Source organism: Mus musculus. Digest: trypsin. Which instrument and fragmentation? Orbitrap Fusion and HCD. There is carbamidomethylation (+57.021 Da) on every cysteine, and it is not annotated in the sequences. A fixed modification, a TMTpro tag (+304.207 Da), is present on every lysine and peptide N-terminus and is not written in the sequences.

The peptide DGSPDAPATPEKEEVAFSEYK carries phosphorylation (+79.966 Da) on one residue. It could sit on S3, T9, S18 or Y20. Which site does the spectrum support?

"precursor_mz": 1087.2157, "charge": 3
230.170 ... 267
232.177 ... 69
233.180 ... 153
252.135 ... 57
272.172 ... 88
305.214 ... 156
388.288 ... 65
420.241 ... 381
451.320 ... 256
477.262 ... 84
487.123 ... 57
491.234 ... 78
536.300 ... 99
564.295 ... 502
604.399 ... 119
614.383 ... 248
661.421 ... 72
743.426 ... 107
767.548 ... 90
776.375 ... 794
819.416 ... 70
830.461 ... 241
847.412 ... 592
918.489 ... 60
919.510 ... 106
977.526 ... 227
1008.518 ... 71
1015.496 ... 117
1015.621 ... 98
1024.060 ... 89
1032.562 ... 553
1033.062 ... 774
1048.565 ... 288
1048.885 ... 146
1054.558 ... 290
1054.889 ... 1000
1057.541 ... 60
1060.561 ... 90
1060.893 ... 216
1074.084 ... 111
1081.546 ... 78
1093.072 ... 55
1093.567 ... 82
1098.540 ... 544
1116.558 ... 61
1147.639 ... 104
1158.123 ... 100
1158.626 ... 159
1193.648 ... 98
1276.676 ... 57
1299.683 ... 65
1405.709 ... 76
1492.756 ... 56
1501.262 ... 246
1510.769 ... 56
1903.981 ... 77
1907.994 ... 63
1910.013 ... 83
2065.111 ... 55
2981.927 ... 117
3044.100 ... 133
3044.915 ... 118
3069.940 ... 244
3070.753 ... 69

The peptide is DGSPDAPAT[Phospho]PEKEEVAFSEYK; the site is T9. Localization to T9 is in line with b3 at 564.295, b5 at 776.375 and b6 at 847.412; localization to S3 is not. A fit to y4 at 830.461, y12++ at 1032.562 and y6 at 1048.565 is obtained with T9 and not with S18. The evidence from y2 at 614.383, y12++ at 1032.562 and y6 at 1048.565 fits T9 and not Y20.

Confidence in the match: very strong
Fragment annotation:
mz,ion
451.320,y1 +K
614.383,y2 +Y
743.426,y3 +E
830.461,y4 +S
977.526,y5 +F
1048.565,y6 +A
1147.639,y7 +V
1276.676,y8 +E
1405.709,y9 +E
919.510,y10++ +K
1032.562,y12++ +PE
420.241,b1 +D
477.262,b2 +G
564.295,b3 +S
776.375,b5 +PD
847.412,b6 +A
1015.496,b8 +PA
1074.084,y13-H3PO4++
1158.123,y15-H3PO4++
1193.648,y16-H3PO4++
1299.683,y18-H3PO4++
1098.540,b9-H3PO4
1057.541,b15-H3PO4++
1093.072,b16-H3PO4++
536.300,a3
819.416,a6
1054.558,p-H3PO4+++
1081.546,p-NH3+++
305.214,tag ion
1033.062,y12++ M+1
1054.889,p-H3PO4+++ M+1
1093.567,b16-H3PO4++ M+1
1158.626,y15-H3PO4++ M+1